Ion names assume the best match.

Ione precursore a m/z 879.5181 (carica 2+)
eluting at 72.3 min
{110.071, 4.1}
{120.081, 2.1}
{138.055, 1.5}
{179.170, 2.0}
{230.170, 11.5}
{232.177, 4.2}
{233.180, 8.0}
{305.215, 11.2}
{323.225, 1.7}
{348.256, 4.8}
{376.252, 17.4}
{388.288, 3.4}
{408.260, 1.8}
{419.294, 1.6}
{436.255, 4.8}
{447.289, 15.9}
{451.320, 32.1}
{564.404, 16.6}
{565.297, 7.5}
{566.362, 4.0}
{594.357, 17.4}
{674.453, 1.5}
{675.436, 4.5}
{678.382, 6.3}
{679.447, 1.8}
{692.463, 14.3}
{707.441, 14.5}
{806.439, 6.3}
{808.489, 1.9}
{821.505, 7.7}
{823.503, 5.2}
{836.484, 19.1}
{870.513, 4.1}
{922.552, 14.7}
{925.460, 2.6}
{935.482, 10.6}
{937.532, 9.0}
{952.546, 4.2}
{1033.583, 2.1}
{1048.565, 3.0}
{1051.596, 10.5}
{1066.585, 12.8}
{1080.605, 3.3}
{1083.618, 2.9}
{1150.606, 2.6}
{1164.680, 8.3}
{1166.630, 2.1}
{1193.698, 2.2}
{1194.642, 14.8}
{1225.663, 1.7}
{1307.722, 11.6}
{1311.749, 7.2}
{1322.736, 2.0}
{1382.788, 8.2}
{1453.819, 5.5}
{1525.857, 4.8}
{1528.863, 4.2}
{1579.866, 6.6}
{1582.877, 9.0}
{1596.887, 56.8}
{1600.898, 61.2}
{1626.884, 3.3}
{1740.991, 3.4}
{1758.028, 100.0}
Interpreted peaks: imm F 120.081 | cleaved tag 305.215 | a1+ 348.256 | b1+ 376.252 | a2+ 419.294 | b2+ 447.289 | y1+ 451.320 | y2+ 564.404 | a3+ 566.362 | b3+ 594.357 | y3-H2O+ 674.453 | y3-NH3+ 675.436 | a4+ 679.447 | y3+ 692.463 | b4+ 707.441 | a5+ 808.489 | y4+ 821.505 | b5+ 836.484 | precursor-H2O++ 870.513 | y5+ 922.552 | b6+ 937.532 | y6-H2O+ 1033.583 | b7-H2O+ 1048.565 | y6+ 1051.596 | y7+ 1164.680 | b8+ 1194.642 | b9+ 1307.722 | y8+ 1311.749 | y9+ 1382.788 | precursor+ 1758.028
Plausible peptides:
  [TMTpro]-AAFLETEQLK[TMTpro] [0.99]
Molecular formula: C68[13C]14H134N14[15N]4O23 | Calculated mass: 1757.0220 Da | Precursor mass error: -0.2 ppm | Matched intensity: 59% | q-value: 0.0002 | Protein: CD166 antigen (Alcam, O35112) | Protein's organism: Rattus norvegicus | Observed mass: 1757.022 Da | Stretches of unproven order: none

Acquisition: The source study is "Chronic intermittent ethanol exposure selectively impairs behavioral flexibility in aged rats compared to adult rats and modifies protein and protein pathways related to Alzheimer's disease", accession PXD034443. Organism(s): Rattus norvegicus. Recorded for this sample: material: hippocampus; time: aged (70 weeks old at start); tmt mix: ethanol gavage and water gavage rats; fraction: 4. Cleaved with trypsin. Acquisition was done on Q Exactive HF.